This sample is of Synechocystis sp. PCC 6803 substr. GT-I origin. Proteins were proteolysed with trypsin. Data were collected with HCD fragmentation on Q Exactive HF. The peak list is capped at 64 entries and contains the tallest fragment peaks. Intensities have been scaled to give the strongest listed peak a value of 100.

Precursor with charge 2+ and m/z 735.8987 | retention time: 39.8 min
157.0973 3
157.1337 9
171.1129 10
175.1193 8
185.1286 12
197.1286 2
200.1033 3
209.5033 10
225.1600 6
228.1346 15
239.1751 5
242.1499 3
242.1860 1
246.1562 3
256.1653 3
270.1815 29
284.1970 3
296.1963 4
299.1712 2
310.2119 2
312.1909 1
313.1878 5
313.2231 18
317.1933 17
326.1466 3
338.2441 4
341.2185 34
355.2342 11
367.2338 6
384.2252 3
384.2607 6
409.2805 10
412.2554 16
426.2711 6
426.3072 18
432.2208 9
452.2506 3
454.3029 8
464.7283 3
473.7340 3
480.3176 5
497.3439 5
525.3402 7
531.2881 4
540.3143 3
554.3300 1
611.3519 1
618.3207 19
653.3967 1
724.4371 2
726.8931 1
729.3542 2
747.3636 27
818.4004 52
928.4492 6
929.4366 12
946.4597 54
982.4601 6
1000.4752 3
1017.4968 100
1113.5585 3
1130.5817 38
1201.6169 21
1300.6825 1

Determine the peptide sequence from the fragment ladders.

Since the precursor at m/z 735.8987 has charge 2+, its neutral mass is 1469.783 Da.

y series, read from the C-terminus, starting from water plus a proton (19.018):
y1 175.1193: +156.1015 = R
y2 246.1562: +71.0369 = A
y3 317.1933: +71.0371 = A
y4 432.2208: +115.0275 = D
y5 531.2881: +99.0673 = V
y6 618.3207: +87.0326 = S
y7 747.3636: +129.0429 = E
y8 818.4004: +71.0368 = A
y9 946.4597: +128.0593 = Q
y10 1017.4968: +71.0371 = A
y11 1130.5817: +113.0849 = L/I
y12 1201.6169: +71.0352 = A
y13 1300.6825: +99.0656 = V
The gap from the last y ion to the whole peptide (MH+) is 170.11, which corresponds to a gap (could be A + V, or G + L/I, in either order)

Reading the b ions from the N-terminus, with a proton (1.007) as the start:
b2 171.1129: +170.1056 = a gap (could be A + V, or G + L/I, in either order)
b3 270.1815: +99.0686 = V
b4 341.2185: +71.0370 = A
b5 454.3029: +113.0844 = L/I
b6 525.3402: +71.0373 = A
b7 653.3967: +128.0565 = Q
b8 724.4371: +71.0404 = A

What the steps support is {170.1056}VALAQAESVDAAR; they leave the rest open. Read L as L or I.

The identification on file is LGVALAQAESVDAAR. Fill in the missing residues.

LG accounts for the 170.1056 gap (calc. 170.106).
Peptide mass: 1469.784 Da (calculated).

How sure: 99%
Peaks accounted for: y(1) (175.1193) | y(2) (246.1562) | y(3) (317.1933) | y(4) (432.2208) | y(5) (531.2881) | y(6) (618.3207) | y(7) (747.3636) | y(8) (818.4004) | y(9) (946.4597) | y(9)(2+) (473.7340) | y(10) (1017.4968) | y(11) (1130.5817) | y(12) (1201.6169) | y(13) (1300.6825) | b(2) (171.1129) | b(3) (270.1815) | b(4) (341.2185) | b(5) (454.3029) | b(6) (525.3402) | b(7) (653.3967) | b(8) (724.4371) | y(7)-H2O (729.3542) | y(9)-H2O (928.4492) | y(9)-NH3 (929.4366) | y(9)-H2O(2+) (464.7283) | y(10)-NH3 (1000.4752) | y(11)-NH3 (1113.5585) | a(3) (242.1860) | a(4) (313.2231) | a(5) (426.3072) | a(6) (497.3439) | prec-H2O(2+) (726.8931) | int(GV) (157.0973) | int(AL-CO) (157.1337) | int(AL) (185.1286) | int(AQ) (200.1033) | int(GVA) (228.1346) | int(ALA) (256.1653) | int(VAL) (284.1970) | int(LAQ) (313.1878) | int(VALA) (355.2342) | int(ALAQ) (384.2252)